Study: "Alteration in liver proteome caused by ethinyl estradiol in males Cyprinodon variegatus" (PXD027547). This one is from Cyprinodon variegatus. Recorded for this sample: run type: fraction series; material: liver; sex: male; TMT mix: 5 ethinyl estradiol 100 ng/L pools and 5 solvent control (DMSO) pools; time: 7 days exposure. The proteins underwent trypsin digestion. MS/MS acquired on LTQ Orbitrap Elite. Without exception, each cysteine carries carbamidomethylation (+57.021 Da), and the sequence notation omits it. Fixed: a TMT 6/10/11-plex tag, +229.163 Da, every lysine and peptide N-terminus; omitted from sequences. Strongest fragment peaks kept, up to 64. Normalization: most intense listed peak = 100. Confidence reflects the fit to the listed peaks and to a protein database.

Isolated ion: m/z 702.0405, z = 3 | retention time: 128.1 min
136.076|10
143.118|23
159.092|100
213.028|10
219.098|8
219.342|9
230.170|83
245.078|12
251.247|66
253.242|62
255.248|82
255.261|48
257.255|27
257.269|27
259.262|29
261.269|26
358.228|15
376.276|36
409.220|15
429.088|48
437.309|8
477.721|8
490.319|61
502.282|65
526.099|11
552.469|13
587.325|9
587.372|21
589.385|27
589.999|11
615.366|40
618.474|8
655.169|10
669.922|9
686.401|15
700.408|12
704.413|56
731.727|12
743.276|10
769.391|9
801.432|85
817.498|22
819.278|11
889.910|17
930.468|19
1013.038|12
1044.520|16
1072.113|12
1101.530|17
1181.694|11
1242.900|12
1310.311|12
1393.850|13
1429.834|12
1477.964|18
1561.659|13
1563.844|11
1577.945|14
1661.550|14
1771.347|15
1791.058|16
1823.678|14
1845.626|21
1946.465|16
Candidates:
1) GSQLADENGWLDVNK, 99%
Formula: C86[13C]8H148N22[15N]2O30; Calculated monoisotopic mass: 2103.1002 Da; Mass error: -0.3 ppm; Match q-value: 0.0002; Protein match: Sulfide:quinone oxidoreductase, mitochondrial (A0A3Q2CNB5); Location: 294-308; Measured neutral mass: 2103.100 Da
Ions assigned: {"immonium W": 159.092, "cleaved tag": 230.170, "y1": 376.276, "y2": 490.319, "b3": 502.282, "a4": 587.372, "y3": 589.385, "b4": 615.366, "b5": 686.401, "y4": 704.413, "b6": 801.432, "y5": 817.498, "b7": 930.468, "b8": 1044.520, "b9": 1101.530}